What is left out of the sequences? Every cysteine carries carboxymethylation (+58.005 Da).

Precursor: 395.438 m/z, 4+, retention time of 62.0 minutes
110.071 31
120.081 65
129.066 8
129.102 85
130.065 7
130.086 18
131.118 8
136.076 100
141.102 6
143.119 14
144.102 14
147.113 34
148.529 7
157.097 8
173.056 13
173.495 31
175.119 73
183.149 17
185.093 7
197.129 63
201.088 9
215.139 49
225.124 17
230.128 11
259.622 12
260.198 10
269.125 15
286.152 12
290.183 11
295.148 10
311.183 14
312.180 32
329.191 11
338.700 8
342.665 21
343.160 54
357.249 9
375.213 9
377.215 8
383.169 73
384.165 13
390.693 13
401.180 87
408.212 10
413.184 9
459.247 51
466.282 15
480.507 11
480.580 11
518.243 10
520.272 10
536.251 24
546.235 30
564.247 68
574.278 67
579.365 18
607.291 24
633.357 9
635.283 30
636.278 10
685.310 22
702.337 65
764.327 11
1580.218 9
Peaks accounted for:
110.071: imm(H)
120.081: imm(F)
136.076: imm(Y)
175.119: y1
201.088: internal-AE
230.128: y3^2
269.125: b2-NH3
286.152: b2
312.180: y2
342.665: y5-H2O^2
343.160: y5-NH3^2
383.169: b3-H2O
401.180: b3
408.212: y6^2
459.247: y3
536.251: a4
546.235: b4-H2O
564.247: b4
574.278: y4
607.291: a5
635.283: b5
685.310: y5-NH3
702.337: y5
764.327: b6
Likeliest peptide: ERDYAEIQDFHR
Match confidence: confident, 99%
Modified residues: none
Molecular formula: C68H99N21O23
Matched intensity: 60%
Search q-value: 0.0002
Protein's organism: Homo sapiens
Measured neutral mass: 1577.723 Da
Order taken from the database: E1-R2

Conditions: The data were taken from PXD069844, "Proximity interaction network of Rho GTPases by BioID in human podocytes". The sample comes from Homo sapiens. Sample conditions: material: immortalized podocytes, streptavidin pulldown; treatment: BioID bait Rac1; genotype: nucleotide-free mutant. Protease used: trypsin. Spectra from Orbitrap Fusion.